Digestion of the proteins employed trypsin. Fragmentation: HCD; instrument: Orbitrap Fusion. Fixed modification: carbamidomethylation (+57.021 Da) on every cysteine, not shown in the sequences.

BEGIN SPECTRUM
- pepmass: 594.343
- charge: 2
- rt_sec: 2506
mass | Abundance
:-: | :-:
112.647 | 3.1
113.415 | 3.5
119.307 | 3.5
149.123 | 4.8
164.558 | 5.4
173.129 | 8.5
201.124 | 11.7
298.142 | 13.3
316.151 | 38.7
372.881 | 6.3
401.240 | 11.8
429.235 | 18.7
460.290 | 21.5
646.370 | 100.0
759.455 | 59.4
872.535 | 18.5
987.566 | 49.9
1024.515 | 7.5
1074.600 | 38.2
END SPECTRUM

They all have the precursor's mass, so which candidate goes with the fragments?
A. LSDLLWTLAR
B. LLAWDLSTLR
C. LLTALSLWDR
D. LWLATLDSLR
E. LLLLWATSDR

Selected: A, LSDLLWTLAR.

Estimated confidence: very high
Peak assignments:
646.37: y5
759.46: y6
987.57: y8
316.15: b3
1074.60: y9
460.29: y4
429.24: b4
872.54: y7
298.14: b3-H2O
401.24: a4
201.12: b2
173.13: a2